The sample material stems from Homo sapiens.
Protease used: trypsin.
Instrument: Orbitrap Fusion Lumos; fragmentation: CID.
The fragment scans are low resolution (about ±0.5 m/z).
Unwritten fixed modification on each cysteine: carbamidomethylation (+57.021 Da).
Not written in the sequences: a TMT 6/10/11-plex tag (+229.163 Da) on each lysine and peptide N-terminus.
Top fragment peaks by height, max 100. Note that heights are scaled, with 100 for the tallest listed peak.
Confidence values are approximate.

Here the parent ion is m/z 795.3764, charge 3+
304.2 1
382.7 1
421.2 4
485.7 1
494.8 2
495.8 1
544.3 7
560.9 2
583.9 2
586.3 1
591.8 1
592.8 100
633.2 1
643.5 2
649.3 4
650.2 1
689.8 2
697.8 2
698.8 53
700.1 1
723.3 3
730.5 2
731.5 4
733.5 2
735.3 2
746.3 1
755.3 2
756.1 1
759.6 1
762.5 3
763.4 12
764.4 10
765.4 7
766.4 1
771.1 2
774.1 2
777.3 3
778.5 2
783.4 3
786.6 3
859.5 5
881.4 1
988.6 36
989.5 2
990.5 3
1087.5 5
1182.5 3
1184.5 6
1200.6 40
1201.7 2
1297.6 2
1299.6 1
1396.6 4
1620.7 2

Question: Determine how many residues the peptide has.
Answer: 20 residues in total.

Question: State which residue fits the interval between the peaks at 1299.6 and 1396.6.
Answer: They sit 97.0 apart, and that matches proline (P) (residue mass 97.1).

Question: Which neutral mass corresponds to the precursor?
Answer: Multiplying (m/z − 1.00728) by 3 gives a neutral mass of 2383.107 Da.

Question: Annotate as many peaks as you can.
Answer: 592.8 = y10++, 698.8 = y12++, 1200.6 = b10+, 988.6 = b8+, 763.4 = y13++, 764.4 = y6+, 544.3 = y9++, 1184.5 = y10+, 859.5 = b7+, 1087.5 = y9+, 1396.6 = y12+, 1182.5 = b10-H2O+, 990.5 = y8+, 730.5 = b6+, 1201.7 = b10+ isotope, 494.8 = b8++, 1297.6 = b11+, 989.5 = b8+ isotope, 1299.6 = y11+

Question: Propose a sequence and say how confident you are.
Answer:
1. AITAGSEEPDPPPEPM(ox)SEER | 98%

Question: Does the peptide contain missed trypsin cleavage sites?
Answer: Zero missed sites.

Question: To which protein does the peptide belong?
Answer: Hsp70-binding protein 1 (HSPBP1, Q9NZL4), residues 52 to 71.